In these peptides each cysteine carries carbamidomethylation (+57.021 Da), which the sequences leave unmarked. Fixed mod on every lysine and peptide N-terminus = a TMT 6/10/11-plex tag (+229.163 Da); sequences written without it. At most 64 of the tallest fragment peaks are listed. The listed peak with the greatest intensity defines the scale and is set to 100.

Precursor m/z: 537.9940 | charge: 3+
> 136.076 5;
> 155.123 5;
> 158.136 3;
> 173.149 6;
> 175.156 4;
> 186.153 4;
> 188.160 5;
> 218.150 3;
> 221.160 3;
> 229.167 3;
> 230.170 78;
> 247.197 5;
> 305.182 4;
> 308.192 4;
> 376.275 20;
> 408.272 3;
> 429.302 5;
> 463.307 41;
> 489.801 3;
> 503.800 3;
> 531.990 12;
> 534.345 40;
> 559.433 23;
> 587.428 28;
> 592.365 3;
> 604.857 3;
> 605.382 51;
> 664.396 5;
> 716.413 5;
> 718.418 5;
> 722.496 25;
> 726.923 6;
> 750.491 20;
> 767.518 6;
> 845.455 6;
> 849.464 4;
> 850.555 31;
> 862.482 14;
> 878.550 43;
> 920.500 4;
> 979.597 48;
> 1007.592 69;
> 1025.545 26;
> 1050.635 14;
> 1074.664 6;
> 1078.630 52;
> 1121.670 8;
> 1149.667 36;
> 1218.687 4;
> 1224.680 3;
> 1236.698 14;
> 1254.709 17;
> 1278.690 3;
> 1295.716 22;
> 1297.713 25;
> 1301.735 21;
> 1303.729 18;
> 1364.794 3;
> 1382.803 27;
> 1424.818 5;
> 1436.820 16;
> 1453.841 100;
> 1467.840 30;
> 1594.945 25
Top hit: KYQEAASK 99%
Formula: C64[13C]12H125N14[15N]3O20
Calculated mass: 1610.9600 Da
Precursor error: +0.1 ppm
Cleavages seen: 7 of 7
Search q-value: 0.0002
Organism: Staphylococcus aureus
Measured neutral mass: 1610.960 Da
Fragment ions: 136.08: Imm-Y | 230.17: cleaved tag | 376.28: y1 | 463.31: y2 | 531.99: precursor-H2O^3 | 534.35: y3 | 559.43: a1 | 587.43: b1 | 605.38: y4 | 716.41: y5-H2O | 722.50: a2 | 750.49: b2 | 845.46: y6-NH3 | 850.56: a3 | 862.48: y6 | 878.55: b3 | 979.60: a4 | 1007.59: b4 | 1025.55: y7 | 1050.64: a5 | 1078.63: b5 | 1121.67: a6 | 1149.67: b6 | 1218.69: b7-H2O | 1236.70: b7

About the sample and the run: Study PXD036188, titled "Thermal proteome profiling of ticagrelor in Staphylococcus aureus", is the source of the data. Organism(s): Staphylococcus aureus. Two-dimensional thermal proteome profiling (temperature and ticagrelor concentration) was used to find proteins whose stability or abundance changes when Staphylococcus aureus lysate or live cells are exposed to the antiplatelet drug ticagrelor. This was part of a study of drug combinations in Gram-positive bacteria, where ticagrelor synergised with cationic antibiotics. Sample conditions: tmt mix: ticagrelor doses and temperatures (2D thermal proteome profiling). The protease used was trypsin. Acquisition instrument: Q Exactive.